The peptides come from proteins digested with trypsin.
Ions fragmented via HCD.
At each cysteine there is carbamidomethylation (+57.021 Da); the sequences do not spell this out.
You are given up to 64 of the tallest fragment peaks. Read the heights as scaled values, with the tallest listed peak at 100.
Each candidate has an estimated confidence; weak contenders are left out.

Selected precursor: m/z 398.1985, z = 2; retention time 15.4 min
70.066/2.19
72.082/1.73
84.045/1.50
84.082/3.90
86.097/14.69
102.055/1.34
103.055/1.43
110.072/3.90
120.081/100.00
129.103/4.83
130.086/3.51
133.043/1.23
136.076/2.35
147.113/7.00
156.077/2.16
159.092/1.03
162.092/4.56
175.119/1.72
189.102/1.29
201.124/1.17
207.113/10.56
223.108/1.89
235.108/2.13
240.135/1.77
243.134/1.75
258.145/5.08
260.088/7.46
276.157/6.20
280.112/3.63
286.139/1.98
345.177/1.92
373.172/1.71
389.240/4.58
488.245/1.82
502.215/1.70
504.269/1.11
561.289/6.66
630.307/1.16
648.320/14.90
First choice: FSGDLEK, very strong, 99%
Formula: C35H54N8O13
Theoretical neutral mass: 794.3810 Da
Cleavages seen: 6 of 6
Precursor neutral mass: 794.382 Da
Order taken from the database: none
Fragment ions:
ion	m/z
F immonium	120.081
y6	648.320
L/I immonium	86.097
a2	207.113
int SGD	260.088
y1	147.113
y5	561.289
y2	276.157
y2-H2O	258.145
y1-H2O	129.103
y3	389.240
K-NH3 immonium	84.082
y1-NH3	130.086
b2	235.108
int GDL	286.139
int LE	243.134
int SGDL	373.172
E-H2O immonium	84.045
E immonium	102.055
y6-H2O	630.307
y4	504.269